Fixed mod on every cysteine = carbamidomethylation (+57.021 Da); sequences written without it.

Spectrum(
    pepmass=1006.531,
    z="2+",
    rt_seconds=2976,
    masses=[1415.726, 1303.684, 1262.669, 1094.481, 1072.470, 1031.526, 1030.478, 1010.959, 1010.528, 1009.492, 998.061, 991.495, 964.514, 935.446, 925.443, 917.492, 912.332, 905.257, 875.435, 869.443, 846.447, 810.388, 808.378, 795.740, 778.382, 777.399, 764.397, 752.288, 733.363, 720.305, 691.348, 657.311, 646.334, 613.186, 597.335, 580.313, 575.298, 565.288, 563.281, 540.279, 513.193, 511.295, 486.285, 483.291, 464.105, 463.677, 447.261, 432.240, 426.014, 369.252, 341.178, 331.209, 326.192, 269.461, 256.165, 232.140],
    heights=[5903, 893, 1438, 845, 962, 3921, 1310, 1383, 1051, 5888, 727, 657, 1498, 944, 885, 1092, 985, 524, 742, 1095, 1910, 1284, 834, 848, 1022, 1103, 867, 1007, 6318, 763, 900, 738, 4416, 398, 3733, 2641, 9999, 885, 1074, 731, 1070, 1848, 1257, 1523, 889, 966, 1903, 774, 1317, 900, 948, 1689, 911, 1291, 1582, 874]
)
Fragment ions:
m/z 232.140: y2
m/z 256.165: b3
m/z 331.209: y3
m/z 369.252: b4
m/z 483.291: b5
m/z 511.295: y5-CH4SO
m/z 575.298: y5
m/z 580.313: b6-NH3
m/z 597.335: b6
m/z 646.334: y6
m/z 733.363: y7
m/z 764.397: b8-NH3
m/z 846.447: y8
m/z 917.492: y9
m/z 964.514: b10-NH3
m/z 1031.526: y10
m/z 1262.669: b13-NH3
m/z 1415.726: y14
Suggested sequence: AAILNNPSSLNALSAPM(ox)VGR [firm]
Chemical formula: C85H146N26O28S
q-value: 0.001
Observed mass: 2011.047 Da
Stretches of unproven order: A1-I3, P7-L10, P16-M17, G19-R20

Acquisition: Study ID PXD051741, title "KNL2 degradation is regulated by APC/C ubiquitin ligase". The sample originates from Arabidopsis thaliana. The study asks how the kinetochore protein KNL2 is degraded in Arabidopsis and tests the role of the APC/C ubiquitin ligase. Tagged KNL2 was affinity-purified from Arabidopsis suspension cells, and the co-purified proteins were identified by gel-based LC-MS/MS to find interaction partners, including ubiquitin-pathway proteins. Proteolysis: trypsin. Spectrometer: maXis.